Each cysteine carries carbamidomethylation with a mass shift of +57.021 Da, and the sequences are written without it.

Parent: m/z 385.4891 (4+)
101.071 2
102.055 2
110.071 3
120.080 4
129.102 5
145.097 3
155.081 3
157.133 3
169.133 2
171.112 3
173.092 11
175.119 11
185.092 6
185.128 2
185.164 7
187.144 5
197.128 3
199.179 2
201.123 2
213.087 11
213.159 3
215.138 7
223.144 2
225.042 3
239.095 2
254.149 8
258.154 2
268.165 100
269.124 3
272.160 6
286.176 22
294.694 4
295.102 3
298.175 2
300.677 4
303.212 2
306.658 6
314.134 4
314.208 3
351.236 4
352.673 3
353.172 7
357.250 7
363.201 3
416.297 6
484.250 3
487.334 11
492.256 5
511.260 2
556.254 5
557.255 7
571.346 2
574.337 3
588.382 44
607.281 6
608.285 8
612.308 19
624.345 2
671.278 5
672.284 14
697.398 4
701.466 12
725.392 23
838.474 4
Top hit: ITRPEQIITALKR (confidence 99%)
Elemental formula: C68H123N21O19
Theoretical neutral mass: 1537.9304 Da
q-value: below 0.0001
Neutral mass: 1537.927 Da
Residues the ladder does not order: I1-T2, R3-Q6
What each peak is: 101.071 is imm. Q | 102.055 is imm. E | 175.119 is y1 | 187.144 is a2 | 197.128 is b2-H2O | 215.138 is b2 | 268.165 is internal-ITA-H2O | 286.176 is internal-ITA | 294.694 is y5^2 | 303.212 is y2 | 351.236 is y6^2 | 363.201 is b6^2 | 416.297 is y3 | 484.250 is internal-TRPE | 487.334 is y4 | 511.260 is internal-RPEQ | 588.382 is y5 | 697.398 is a6 | 701.466 is y6 | 725.392 is b6 | 838.474 is b7

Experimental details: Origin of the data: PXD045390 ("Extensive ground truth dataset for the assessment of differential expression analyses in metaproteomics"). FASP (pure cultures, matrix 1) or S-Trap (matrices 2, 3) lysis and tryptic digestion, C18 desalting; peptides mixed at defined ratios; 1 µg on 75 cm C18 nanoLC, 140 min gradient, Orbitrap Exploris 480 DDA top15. Cleaved with trypsin. Instrument: Orbitrap Exploris 480; fragmentation: HCD.